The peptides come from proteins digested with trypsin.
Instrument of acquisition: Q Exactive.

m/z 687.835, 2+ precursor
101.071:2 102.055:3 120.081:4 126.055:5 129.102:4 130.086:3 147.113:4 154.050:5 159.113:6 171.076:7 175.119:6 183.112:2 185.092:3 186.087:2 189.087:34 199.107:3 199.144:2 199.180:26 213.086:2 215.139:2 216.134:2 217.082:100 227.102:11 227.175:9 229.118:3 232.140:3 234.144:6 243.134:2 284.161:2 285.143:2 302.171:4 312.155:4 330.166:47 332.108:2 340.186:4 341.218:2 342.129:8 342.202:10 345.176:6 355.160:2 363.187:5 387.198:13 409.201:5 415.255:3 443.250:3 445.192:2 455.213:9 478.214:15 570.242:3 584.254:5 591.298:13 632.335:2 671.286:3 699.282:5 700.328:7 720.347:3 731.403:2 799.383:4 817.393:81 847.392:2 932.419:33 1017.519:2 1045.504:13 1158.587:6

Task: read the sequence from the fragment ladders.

Precursor record: m/z 687.835 | charge 2+ | neutral mass 1373.655 Da.

Reading from the C-terminal end, the y series starts at water plus a proton (19.018):
y1 147.113: +128.095 = K
y2 234.144: +87.031 = S
y3 363.187: +129.043 = E
y4 478.214: +115.027 = D
y5 591.298: +113.084 = L/I
y6 720.347: +129.049 = E
y7 817.393: +97.046 = P
y8 932.419: +115.026 = D
y9 1045.504: +113.085 = L/I
y10 1158.587: +113.083 = L/I
MH+ exceeds the last y ion by 216.08, corresponding to possibly D + T, or E + S

Start at 1.007 (a proton) and follow the b series from the N-terminus:
b2 217.082: +216.075 = possibly D + T, or E + S
b3 330.166: +113.084 = L/I
b4 443.250: +113.084 = L/I

Together the steps give <gap 216.075>LLDPELDESK, with each open stretch written as its mass. I and L are not distinguished.

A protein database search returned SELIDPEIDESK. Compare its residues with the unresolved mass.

SE accounts for the 216.075 gap (calc. 216.075).
Peptide mass: 1373.656 Da (calculated).

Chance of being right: 0.99
Fragment matches: 217.082 (b2); 817.393 (y7); 330.166 (b3); 189.087 (a2); 932.419 (y8); 199.180 (int LI-CO); 478.214 (y4); 591.298 (y5); 1045.504 (y9); 227.102 (int PE); 342.202 (int LID); 455.213 (int IDPE); 227.175 (int LI); 342.129 (int DPE); 1158.587 (y10); 234.144 (y2); 345.176 (y3-H2O); 363.187 (y3); 584.254 (int PEIDE); 409.201 (y7^2); 129.102 (y1-H2O); 147.113 (y1); 312.155 (b3-H2O); 799.383 (y7-H2O); 302.171 (a3); 340.186 (int PEI); 671.286 (int PEIDES); 102.055 (E immonium); 720.347 (y6); 443.250 (b4); 229.118 (int ID); 199.107 (int PE-CO); 185.092 (int DP-CO); 130.086 (y1-NH3); 415.255 (a4); 215.139 (int EL-CO); 213.086 (int DP); 332.108 (int DES); 243.134 (int EL); 445.192 (int IDES); 216.134 (y2-H2O)